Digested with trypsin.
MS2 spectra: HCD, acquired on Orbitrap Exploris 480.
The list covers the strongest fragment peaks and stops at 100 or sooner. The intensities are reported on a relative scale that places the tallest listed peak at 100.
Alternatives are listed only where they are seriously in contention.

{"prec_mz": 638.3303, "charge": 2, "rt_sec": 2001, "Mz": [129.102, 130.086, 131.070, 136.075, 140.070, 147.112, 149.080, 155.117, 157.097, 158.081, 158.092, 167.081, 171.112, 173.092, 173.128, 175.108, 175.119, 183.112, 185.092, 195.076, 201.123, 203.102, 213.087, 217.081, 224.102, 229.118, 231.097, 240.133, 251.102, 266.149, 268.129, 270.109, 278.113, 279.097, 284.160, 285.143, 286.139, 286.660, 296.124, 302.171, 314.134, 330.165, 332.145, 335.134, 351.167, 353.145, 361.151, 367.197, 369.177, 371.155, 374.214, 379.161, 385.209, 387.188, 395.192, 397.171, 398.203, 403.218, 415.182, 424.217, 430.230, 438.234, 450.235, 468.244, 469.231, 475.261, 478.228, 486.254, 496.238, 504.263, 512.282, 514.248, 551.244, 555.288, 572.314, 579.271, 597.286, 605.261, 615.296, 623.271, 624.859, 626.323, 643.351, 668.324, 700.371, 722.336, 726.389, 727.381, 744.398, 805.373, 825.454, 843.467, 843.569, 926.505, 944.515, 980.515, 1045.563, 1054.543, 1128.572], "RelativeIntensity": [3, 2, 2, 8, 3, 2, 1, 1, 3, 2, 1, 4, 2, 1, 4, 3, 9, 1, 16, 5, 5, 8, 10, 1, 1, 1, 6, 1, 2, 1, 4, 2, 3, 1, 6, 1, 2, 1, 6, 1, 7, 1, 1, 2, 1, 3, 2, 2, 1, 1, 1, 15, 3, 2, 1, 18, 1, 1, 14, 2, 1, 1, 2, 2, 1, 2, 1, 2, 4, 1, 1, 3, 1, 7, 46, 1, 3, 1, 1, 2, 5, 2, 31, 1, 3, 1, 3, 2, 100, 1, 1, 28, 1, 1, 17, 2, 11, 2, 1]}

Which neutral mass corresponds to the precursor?
1274.646 Da, the result of (m/z minus 1.00728) times 2.

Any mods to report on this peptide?
Nope.

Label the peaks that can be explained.
y1 +R = 175.12 | y3 +AQ = 374.21 | y4 +T = 475.26 | y5 +P = 572.31 | y6 +A = 643.35 | y7 +T = 744.40 | y8 +V = 843.47 | y9 +T = 944.52 | y10 +T = 1045.56 | b2 +ET = 231.10 | b3 +T = 332.15 | y1-NH3 = 158.09 | y5-NH3 = 555.29 | y6-NH3 = 626.32 | y7-H2O = 726.39 | y8-H2O = 825.45 | y9-H2O = 926.51 | b2-H2O = 213.09 | b3-H2O = 314.13 | b4-H2O = 415.18 | b5-H2O = 514.25 | b6-H2O = 615.30 | a2 = 203.10 | int. TA = 173.09 | int. TV-CO = 173.13 | int. TV-H2O = 183.11 | int. TV = 201.12 | int. TTV-H2O = 284.16 | int. TTV = 302.17 | int. PTAQ = 398.20 | int. TTTV = 403.22

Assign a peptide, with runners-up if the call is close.
ETTTVTAPTAQR, 99%

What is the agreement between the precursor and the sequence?
A theoretical m/z of 638.3306 puts the error at -0.5 ppm.

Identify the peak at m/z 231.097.
The identity of the m/z 231.097 peak is b2: the first 2 residues (ET), charge 1+.

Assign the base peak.
m/z: 744.398 | Ion: y7 | Description: the last 7 residues (TAPTAQR), charge 1+